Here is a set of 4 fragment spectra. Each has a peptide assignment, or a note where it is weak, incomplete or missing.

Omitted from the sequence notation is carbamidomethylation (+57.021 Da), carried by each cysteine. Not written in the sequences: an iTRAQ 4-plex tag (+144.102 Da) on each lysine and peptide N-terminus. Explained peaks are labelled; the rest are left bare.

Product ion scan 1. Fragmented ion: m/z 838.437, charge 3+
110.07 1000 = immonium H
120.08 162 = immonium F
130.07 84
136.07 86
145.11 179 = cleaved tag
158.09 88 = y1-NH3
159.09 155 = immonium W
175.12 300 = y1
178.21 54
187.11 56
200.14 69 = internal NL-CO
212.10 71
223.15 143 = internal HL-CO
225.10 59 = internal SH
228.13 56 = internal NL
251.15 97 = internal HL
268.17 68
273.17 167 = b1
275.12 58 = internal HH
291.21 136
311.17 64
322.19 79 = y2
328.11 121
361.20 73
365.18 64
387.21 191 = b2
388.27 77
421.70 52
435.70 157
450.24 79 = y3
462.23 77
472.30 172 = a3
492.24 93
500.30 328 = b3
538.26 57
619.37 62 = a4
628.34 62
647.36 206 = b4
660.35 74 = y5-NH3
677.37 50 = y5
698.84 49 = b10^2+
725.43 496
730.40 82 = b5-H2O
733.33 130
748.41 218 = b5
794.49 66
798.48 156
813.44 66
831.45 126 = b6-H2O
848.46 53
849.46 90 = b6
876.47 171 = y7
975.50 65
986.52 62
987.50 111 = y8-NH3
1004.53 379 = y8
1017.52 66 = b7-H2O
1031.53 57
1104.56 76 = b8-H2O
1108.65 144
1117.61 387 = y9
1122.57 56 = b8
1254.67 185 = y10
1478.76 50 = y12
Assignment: QNLFTTWSHHLQQANIQFR
Estimated confidence: 0.99
Order not fixed by the main ion series: Q13-A14, N15-I16

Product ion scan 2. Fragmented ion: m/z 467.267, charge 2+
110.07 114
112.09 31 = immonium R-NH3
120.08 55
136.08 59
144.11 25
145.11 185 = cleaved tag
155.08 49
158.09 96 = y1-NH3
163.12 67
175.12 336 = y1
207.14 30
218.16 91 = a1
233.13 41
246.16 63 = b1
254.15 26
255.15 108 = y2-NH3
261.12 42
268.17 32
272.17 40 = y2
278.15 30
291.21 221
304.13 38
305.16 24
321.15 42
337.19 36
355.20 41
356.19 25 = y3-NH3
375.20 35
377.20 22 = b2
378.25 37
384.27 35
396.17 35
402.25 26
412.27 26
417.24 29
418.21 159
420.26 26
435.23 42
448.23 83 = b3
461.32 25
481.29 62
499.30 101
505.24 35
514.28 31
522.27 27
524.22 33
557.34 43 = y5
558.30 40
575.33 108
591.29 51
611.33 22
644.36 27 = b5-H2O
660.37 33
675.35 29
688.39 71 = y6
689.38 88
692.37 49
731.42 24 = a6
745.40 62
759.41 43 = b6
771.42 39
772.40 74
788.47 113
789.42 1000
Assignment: TMAITPR
Estimated confidence: 0.80

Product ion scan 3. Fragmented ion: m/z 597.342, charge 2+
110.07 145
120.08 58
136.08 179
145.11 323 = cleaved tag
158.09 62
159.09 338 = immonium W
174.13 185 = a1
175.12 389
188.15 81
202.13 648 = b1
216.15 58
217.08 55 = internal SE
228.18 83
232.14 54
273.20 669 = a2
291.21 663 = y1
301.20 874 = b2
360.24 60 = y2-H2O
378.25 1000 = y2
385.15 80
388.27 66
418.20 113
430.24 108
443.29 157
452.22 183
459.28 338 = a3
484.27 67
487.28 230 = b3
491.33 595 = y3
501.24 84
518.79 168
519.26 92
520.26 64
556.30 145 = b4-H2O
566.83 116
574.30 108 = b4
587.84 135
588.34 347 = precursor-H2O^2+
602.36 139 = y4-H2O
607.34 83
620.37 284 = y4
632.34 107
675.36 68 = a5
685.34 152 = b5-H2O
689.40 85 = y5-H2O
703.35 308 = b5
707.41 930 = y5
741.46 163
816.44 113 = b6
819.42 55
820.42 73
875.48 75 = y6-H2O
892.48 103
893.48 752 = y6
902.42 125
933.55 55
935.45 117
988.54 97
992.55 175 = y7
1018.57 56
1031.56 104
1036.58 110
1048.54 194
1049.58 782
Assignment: GVWSELSK
Estimated confidence: 0.99
Order not fixed by the main ion series: none

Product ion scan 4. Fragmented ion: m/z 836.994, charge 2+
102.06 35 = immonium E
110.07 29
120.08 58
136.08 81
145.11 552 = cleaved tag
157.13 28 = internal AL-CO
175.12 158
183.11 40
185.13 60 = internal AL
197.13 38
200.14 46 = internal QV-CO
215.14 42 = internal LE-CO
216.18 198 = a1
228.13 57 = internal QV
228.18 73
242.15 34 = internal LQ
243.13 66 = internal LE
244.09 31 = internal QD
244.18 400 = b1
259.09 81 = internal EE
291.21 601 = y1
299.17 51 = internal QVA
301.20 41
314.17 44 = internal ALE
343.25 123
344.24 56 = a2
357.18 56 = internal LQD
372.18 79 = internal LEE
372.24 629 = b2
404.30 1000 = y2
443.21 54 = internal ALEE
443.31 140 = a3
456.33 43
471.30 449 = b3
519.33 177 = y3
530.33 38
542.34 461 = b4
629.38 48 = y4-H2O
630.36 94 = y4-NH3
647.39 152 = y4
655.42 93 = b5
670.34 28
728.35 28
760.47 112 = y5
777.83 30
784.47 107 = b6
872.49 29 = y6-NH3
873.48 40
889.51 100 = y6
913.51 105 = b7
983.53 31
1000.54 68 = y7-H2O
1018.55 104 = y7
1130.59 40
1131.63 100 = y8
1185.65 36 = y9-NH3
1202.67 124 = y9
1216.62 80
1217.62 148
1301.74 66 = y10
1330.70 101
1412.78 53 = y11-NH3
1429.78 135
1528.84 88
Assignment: VQVALEELQDLK
Estimated confidence: 0.90
Order not fixed by the main ion series: none

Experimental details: Taxon: Mus musculus. Experimental condition: material: sperm; itraq mix: Cmtm4 knockout and wild type. Proteins were digested with trypsin. Analysis was carried out on Q Exactive.